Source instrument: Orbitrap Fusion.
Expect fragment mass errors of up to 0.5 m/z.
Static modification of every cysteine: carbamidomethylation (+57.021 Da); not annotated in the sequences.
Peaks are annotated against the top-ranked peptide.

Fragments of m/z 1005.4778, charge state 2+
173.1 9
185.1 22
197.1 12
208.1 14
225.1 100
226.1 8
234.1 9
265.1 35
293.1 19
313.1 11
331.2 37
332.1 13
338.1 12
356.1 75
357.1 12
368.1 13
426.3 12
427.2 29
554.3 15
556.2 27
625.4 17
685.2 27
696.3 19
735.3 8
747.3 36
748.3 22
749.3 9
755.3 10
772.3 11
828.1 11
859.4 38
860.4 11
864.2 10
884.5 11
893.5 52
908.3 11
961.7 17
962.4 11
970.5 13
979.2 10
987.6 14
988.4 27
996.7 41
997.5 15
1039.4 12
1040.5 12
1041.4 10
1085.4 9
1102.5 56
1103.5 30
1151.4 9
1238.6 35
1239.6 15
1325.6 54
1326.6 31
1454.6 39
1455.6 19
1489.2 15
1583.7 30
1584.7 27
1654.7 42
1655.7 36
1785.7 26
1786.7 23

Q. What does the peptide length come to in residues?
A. Its length is 17 residues.

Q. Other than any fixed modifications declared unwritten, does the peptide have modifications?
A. Yes, this peptide carries a heavy SILAC label on K8 and a heavy SILAC label on R17.

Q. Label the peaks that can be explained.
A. 185.1 -> y1+, 313.1 -> y2+, 426.3 -> y3+, 554.3 -> y4+, 625.4 -> y5+, 696.3 -> y6+, 859.4 -> y7+, 988.4 -> y8+, 1102.5 -> y9+, 1238.6 -> y10+, 1325.6 -> y11+, 1454.6 -> y12+, 1583.7 -> y13+, 1654.7 -> y14+, 828.1 -> y14++, 1785.7 -> y15+, 893.5 -> y15++, 962.4 -> y16++, 225.1 -> b2+, 356.1 -> b3+, 427.2 -> b4+, 556.2 -> b5+, 685.2 -> b6+, 772.3 -> b7+, 908.3 -> b8+, 1151.4 -> b10+, 1584.7 -> b14+, 970.5 -> y8-H2O+, 1085.4 -> y9-NH3+, 884.5 -> y15-H2O++, 338.1 -> b3-H2O+, 197.1 -> a2+, 996.7 -> prec-H2O++, 357.1 -> b3+ iso1, 860.4 -> y7+ iso1, 1103.5 -> y9+ iso1, 1239.6 -> y10+ iso1, 1326.6 -> y11+ iso1, 1455.6 -> y12+ iso1, 1655.7 -> y14+ iso1, 1786.7 -> y15+ iso1

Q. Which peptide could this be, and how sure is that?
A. SHMAEESK[Label:13C(6)15N(2)]NEYAAQLQR[Label:13C(6)15N(4)]
Match probability: 99%

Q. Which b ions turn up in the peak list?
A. b2, b3, b4, b5, b6, b7, b8, b10 and b14.

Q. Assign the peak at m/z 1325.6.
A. m/z 1325.6 is y11+: the last 11 residues (SKNEYAAQLQR), charge 1+.

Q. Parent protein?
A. Cdc42-interacting protein 4 (TRIP10, Q15642), residues 180 to 196.